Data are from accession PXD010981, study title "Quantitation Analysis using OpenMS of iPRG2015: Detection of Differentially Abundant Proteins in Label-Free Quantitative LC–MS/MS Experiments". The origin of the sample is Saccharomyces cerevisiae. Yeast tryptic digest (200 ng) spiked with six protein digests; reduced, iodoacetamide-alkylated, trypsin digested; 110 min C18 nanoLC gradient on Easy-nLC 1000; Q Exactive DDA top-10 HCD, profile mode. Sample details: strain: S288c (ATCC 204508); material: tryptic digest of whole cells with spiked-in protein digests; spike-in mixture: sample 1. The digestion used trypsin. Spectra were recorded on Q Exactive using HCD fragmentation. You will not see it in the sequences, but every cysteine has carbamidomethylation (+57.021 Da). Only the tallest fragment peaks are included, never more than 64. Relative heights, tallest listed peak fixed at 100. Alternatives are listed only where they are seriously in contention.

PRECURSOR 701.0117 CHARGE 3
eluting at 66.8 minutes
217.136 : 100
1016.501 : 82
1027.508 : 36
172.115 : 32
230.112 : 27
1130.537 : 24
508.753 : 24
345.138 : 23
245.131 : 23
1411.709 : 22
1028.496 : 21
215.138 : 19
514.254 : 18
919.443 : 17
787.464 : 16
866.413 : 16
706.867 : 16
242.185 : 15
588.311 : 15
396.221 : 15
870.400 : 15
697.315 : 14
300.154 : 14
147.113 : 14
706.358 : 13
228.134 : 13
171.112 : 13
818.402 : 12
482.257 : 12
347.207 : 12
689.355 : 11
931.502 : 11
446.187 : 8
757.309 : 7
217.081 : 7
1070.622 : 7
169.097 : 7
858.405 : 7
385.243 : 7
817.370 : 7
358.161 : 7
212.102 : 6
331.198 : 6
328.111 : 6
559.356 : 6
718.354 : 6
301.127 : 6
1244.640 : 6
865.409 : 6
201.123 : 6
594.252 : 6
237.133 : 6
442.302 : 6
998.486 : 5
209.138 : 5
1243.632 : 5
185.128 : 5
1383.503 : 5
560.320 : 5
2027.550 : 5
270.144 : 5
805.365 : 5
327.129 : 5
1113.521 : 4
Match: MITQDTPALNPTEEHYLK
Reliability: 99%
Other possibilities: none
Mods: none | Formula: C92H145N23O31S | Calculated mass: 2100.0198 Da | Bond coverage: 10 of 17 | Protein match: PX domain-containing protein LEC1 (LEC1, Q06839) | Measured neutral mass: 2100.013 Da | Residues the ladder does not order: M1-I2, T3-T6, P7-A8, H15-L17
Assignments: 147.113 y1 | 169.097 internal PA | 185.128 internal AL | 212.102 internal NP | 215.138 internal IT | 217.081 internal DT | 217.136 a2 | 228.134 internal LN | 230.112 internal TQ | 242.185 y2-H2O | 245.131 b2 | 270.144 internal TPA | 301.127 internal HY | 327.129 internal TQD-H2O | 345.138 internal TQD | 396.221 internal PALN | 446.187 internal TQDT | 508.753 y8 2+ | 560.320 y4 | 594.252 internal PTEEH | 689.355 y5 | 706.358 y12 2+ | 757.309 internal PTEEHY | 818.402 y6 | 858.405 b8 | 919.443 y7 | 998.486 y8-H2O | 1016.501 y8 | 1113.521 y9-NH3 | 1130.537 y9 | 1243.632 y10 | 1244.640 y10 M+1 | 1411.709 y12